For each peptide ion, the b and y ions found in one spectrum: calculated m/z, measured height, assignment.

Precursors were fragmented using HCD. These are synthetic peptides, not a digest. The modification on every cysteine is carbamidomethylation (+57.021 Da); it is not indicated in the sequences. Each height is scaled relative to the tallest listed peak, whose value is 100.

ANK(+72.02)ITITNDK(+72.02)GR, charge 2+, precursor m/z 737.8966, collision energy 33
976.506 ... 100 (y8);
386.203 ... 69 (b3);
1089.590 ... 41 (y9);
762.374 ... 35 (y6);
875.458 ... 24 (y7);
432.257 ... 14 (y3);
661.326 ... 9 (y5);
1289.706 ... 5 (y10);
186.087 ... 5 (b2);
175.119 ... 5 (y1);
547.283 ... 4 (y4);
232.140 ... 4 (y2);
499.287 ... 3 (b4);
600.335 ... 2 (b5);
438.233 ... 1 (y7++);
357.213 ... 1 (b6++);
650.841 ... 1 (b11++)

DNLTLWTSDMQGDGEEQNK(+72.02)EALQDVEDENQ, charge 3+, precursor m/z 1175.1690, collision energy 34
230.077 ... 100 (b2);
261.119 ... 74 (y2);
343.161 ... 68 (b3);
444.209 ... 54 (b4);
147.076 ... 50 (y1);
743.372 ... 23 (b6);
557.293 ... 15 (b5);
844.420 ... 14 (b7);
976.385 ... 12 (y8);
505.189 ... 7 (y4);
634.231 ... 5 (y5)

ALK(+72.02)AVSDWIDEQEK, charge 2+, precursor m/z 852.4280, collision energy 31
385.245 ... 100 (b3);
1149.506 ... 64 (y9);
1319.611 ... 49 (y11);
456.282 ... 37 (b4);
1248.574 ... 36 (y10);
648.284 ... 34 (y5);
533.257 ... 24 (y4);
1062.474 ... 23 (y8);
947.447 ... 22 (y7);
185.128 ... 22 (b2);
555.350 ... 15 (b5);
761.368 ... 15 (y6);
147.113 ... 15 (y1);
404.214 ... 12 (y3);
276.155 ... 10 (y2);
1519.728 ... 6 (y12);
816.909 ... 3 (y13++);
943.488 ... 3 (b8);
624.791 ... 3 (y10++);
760.367 ... 2 (y12++);
474.227 ... 2 (y7++);
1056.572 ... 2 (b9);
757.409 ... 1 (b7);
1632.812 ... 1 (y13);
642.382 ... 1 (b6);
1428.701 ... 1 (b12);
586.303 ... 1 (b10++);
575.257 ... 1 (y9++)

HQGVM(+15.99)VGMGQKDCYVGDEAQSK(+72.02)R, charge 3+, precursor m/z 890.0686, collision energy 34
175.119 ... 100 (y1);
962.454 ... 76 (y8);
1061.522 ... 43 (y9);
856.380 ... 22 (b8);
790.405 ... 18 (y6);
462.267 ... 16 (y3);
661.363 ... 14 (y5);
531.265 ... 13 (y9++);
905.432 ... 11 (y7);
590.326 ... 11 (y4);
266.125 ... 11 (b2);
569.250 ... 11 (b5);
375.235 ... 9 (y2);
1224.585 ... 8 (y10);
668.318 ... 8 (b6);
725.340 ... 8 (b7);
422.215 ... 7 (b4)

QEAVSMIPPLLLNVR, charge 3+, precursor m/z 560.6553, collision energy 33
461.298 ... 100 (y8++);
824.535 ... 80 (y7);
921.588 ... 50 (y8);
412.771 ... 31 (y7++);
614.398 ... 30 (y5);
727.482 ... 23 (y6);
501.314 ... 16 (y4);
329.146 ... 11 (b3);
646.286 ... 9 (b6);
258.108 ... 9 (b2);
175.119 ... 7 (y1);
388.230 ... 6 (y3);
759.371 ... 6 (b7);
515.246 ... 5 (b5);
428.214 ... 5 (b4);
274.187 ... 2 (y2)

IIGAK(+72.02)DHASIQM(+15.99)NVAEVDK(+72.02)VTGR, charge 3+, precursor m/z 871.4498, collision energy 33
1046.548 ... 100 (y9);
975.511 ... 34 (y8);
846.468 ... 24 (y7);
632.373 ... 24 (y5);
747.400 ... 23 (y6);
1206.648 ... 12 (b11);
175.119 ... 12 (y1);
333.188 ... 11 (y3);
227.175 ... 11 (b2);
1259.659 ... 11 (y11);
1145.616 ... 11 (y10);
965.505 ... 10 (b9);
1078.589 ... 10 (b10);
432.257 ... 9 (y4);
232.140 ... 6 (y2);
1193.587 ... 6 (y21++);
677.345 ... 6 (b12++);
878.473 ... 6 (b8);
783.901 ... 5 (b14++);
734.367 ... 5 (b13++);
284.197 ... 4 (b3);
603.828 ... 4 (b11++);
483.256 ... 3 (b9++);
807.436 ... 3 (b7);
1406.694 ... 3 (y12);
1353.683 ... 2 (b12);
1467.726 ... 2 (b13);
824.422 ... 2 (y14++);
1191.104 ... 2 (b21++);
355.234 ... 1 (b4);
1250.129 ... 1 (y22++);
1129.558 ... 1 (y19++);
971.986 ... 1 (y17++);
1566.794 ... 1 (b14);
555.350 ... 1 (b5);
1534.753 ... 1 (y13);
1734.869 ... 1 (y15);
1637.832 ... 1 (b15);
703.851 ... 1 (y12++);
670.377 ... 1 (b6);
374.203 ... 1 (y6++)

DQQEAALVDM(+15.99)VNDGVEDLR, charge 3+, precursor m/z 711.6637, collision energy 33
917.432 ... 100 (y8);
288.203 ... 90 (y2);
688.362 ... 72 (y6);
803.389 ... 45 (y7);
244.093 ... 44 (b2);
1016.501 ... 36 (y9);
175.119 ... 34 (y1);
756.352 ... 26 (b7);
643.268 ... 26 (b6);
532.273 ... 23 (y4);
372.151 ... 18 (b3);
501.194 ... 17 (b4);
403.230 ... 17 (y3);
1278.563 ... 14 (y11);
572.231 ... 14 (b5);
631.341 ... 11 (y5);
855.421 ... 10 (b8);
1163.536 ... 7 (y10)

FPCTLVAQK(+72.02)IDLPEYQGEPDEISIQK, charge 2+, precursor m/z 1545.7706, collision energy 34
929.494 ... 100 (y8);
475.287 ... 44 (y4);
1632.775 ... 37 (y14);
1115.558 ... 29 (y10);
717.414 ... 26 (y6);
1406.680 ... 21 (y12)

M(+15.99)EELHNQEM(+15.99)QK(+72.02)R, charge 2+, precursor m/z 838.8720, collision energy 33
1021.473 ... 100 (y7);
406.128 ... 79 (b3);
1158.532 ... 65 (y8);
277.085 ... 62 (b2);
579.770 ... 52 (y8++);
175.119 ... 35 (y1);
907.430 ... 32 (y6);
636.312 ... 30 (y9++);
656.271 ... 30 (b5);
700.833 ... 22 (y10++);
779.372 ... 20 (y5);
1271.616 ... 19 (y9);
519.212 ... 15 (b4);
503.294 ... 14 (y3);
375.235 ... 13 (y2);
650.329 ... 12 (y4);
770.314 ... 9 (b6)

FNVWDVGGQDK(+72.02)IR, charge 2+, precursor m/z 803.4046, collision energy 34
262.119 ... 100 (b2);
845.448 ... 90 (y7);
1059.543 ... 70 (y9);
1245.622 ... 65 (y10);
944.516 ... 59 (y8);
175.119 ... 21 (y1);
361.187 ... 21 (b3);
788.426 ... 18 (y6);
488.319 ... 16 (y3);
1344.691 ... 13 (y11);
288.203 ... 8 (y2);
603.346 ... 6 (y4);
662.293 ... 5 (b5);
731.405 ... 3 (y5);
547.266 ... 3 (b4);
716.349 ... 2 (b12++);
818.383 ... 1 (b7)

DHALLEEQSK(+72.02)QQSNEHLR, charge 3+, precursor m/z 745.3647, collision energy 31
175.119 ... 100 (y1);
253.093 ... 87 (b2);
324.130 ... 81 (b3);
755.379 ... 36 (y6);
883.438 ... 30 (y7);
550.298 ... 26 (b5);
1011.497 ... 23 (y8);
437.214 ... 20 (b4);
425.262 ... 20 (y3);
288.203 ... 19 (y2);
936.442 ... 16 (b8);
668.347 ... 15 (y5);
679.341 ... 14 (b6);
1211.613 ... 13 (y9);
713.855 ... 13 (y11++);
1023.474 ... 12 (b9);
1298.645 ... 11 (y10);
955.982 ... 11 (y15++);
512.241 ... 11 (b9++);
991.500 ... 10 (y16++);
899.440 ... 10 (y14++);
740.357 ... 10 (b12++);
612.299 ... 7 (b10++);
277.656 ... 7 (y4++);
649.826 ... 7 (y10++);
808.384 ... 6 (b7);
842.898 ... 4 (y13++);
606.310 ... 4 (y9++);
404.695 ... 3 (b7++);
1684.789 ... 2 (y13);
1426.703 ... 2 (y11);
213.135 ... 1 (y3++)

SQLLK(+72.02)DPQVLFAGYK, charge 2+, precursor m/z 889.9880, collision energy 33
216.098 ... 100 (b2);
1022.567 ... 94 (y9);
329.182 ... 73 (b3);
1137.594 ... 43 (y10);
1337.710 ... 27 (y11);
585.303 ... 21 (y5);
698.387 ... 19 (y6);
438.235 ... 17 (y4);
1450.794 ... 12 (y12);
797.456 ... 10 (y7);
442.266 ... 9 (b4);
367.198 ... 9 (y3);
147.113 ... 6 (y1);
1563.878 ... 5 (y13);
511.787 ... 4 (y9++);
310.176 ... 4 (y2);
925.514 ... 4 (y8);
642.382 ... 3 (b5);
757.409 ... 2 (b6);
541.298 ... 1 (b9++);
1081.589 ... 1 (b9);
669.359 ... 1 (y11++)

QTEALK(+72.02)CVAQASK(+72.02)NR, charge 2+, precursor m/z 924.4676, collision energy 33
846.443 ... 100 (y7);
945.511 ... 52 (y8);
647.347 ... 44 (y5);
775.406 ... 43 (y6);
576.310 ... 37 (y4);
175.119 ... 29 (y1);
430.193 ... 21 (b4);
230.114 ... 18 (b2);
1073.530 ... 15 (b9);
289.162 ... 13 (y2);
359.156 ... 12 (b3);
489.278 ... 11 (y3);
543.277 ... 9 (b5);
743.393 ... 4 (b6)

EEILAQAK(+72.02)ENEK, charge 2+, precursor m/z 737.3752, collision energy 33
259.092 ... 100 (b2);
989.490 ... 97 (y8);
790.394 ... 52 (y6);
1102.574 ... 50 (y9);
372.177 ... 39 (b3);
918.453 ... 34 (y7);
719.357 ... 32 (y5);
519.241 ... 22 (y4);
390.198 ... 20 (y3);
1215.658 ... 11 (y10);
147.113 ... 4 (y1);
485.261 ... 4 (b4);
276.155 ... 4 (y2);
556.298 ... 2 (b5);
1084.552 ... 2 (b9);
495.249 ... 2 (y8++);
459.730 ... 2 (y7++);
551.791 ... 1 (y9++);
395.701 ... 1 (y6++);
755.393 ... 1 (b7)